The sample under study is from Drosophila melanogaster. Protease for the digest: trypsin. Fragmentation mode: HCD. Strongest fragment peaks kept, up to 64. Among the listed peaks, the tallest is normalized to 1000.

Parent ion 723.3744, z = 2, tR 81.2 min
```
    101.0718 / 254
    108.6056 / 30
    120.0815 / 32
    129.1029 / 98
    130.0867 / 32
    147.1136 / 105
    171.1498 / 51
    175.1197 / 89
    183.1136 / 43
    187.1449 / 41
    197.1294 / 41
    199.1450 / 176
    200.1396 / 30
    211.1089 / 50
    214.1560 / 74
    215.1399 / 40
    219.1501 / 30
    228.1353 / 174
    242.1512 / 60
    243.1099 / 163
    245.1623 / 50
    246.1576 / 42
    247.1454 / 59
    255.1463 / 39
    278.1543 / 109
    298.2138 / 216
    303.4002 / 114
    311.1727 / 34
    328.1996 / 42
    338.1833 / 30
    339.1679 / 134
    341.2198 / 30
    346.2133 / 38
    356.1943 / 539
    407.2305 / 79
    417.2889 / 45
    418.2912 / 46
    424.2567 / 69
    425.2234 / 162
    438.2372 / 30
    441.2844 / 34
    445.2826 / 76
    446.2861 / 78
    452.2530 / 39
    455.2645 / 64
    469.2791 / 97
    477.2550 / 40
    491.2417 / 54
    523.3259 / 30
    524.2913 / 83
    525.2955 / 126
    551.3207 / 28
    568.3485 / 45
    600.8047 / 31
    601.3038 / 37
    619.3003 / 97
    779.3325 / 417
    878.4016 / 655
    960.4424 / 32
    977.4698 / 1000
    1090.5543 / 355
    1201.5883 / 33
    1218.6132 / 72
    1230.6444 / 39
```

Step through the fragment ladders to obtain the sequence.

With a charge of 2+, the precursor at m/z 723.3744 amounts to 1444.734 Da as a neutral molecule.

We read the y series from the C-terminus, starting from water plus a proton (19.018):
y1 175.1197: +156.1019 = R
y2 246.1576: +71.0379 = A
y4 491.2417: +245.0841 = a mass that would fit M + N
y5 619.3003: +128.0586 = Q
y6 779.3325: +160.0322 = C(+57.02)
y7 878.4016: +99.0691 = V
y8 977.4698: +99.0682 = V
y9 1090.5543: +113.0845 = L/I
y10 1218.6132: +128.0589 = Q
Going from the last y ion to the whole peptide (MH+): 227.13 = a mass that would fit A + R, or L/I + N, or Q + V

b series from the N-terminal end, starting value H+ (1.007):
b2 228.1353: +227.1280 = a mass that would fit A + R, or L/I + N, or Q + V
b3 356.1943: +128.0590 = Q
b4 469.2791: +113.0848 = L/I
b5 568.3485: +99.0694 = V

What the steps support is {227.1280}QLVVC[+57.0215]Q{245.0841}AR; they leave the rest open. Leu and Ile weigh the same, so both are written L.

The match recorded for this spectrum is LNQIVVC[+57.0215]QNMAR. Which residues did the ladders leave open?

227.1280: LN, 227.127 by calculation
245.0841: NM, 245.083 by calculation
Peptide mass: 1444.728 Da (calculated).

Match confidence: high
Labelled peaks:
* 101.0718 = imm Q
* 171.1498 = internal-VV-CO
* 175.1197 = y1
* 199.1450 = internal-VV
* 200.1396 = a2
* 211.1089 = b2-NH3
* 214.1560 = internal-QI-CO
* 228.1353 = b2
* 242.1512 = internal-QI
* 243.1099 = internal-NQ
* 246.1576 = y2
* 328.1996 = a3
* 338.1833 = b3-H2O
* 339.1679 = b3-NH3
* 341.2198 = internal-QIV
* 356.1943 = b3
* 441.2844 = a4
* 452.2530 = b4-NH3
* 455.2645 = internal-NQIV
* 469.2791 = b4
* 491.2417 = y4
* 551.3207 = b5-NH3
* 568.3485 = b5
* 619.3003 = y5
* 779.3325 = y6
* 878.4016 = y7
* 960.4424 = y8-NH3
* 977.4698 = y8
* 1090.5543 = y9
* 1201.5883 = y10-NH3
* 1218.6132 = y10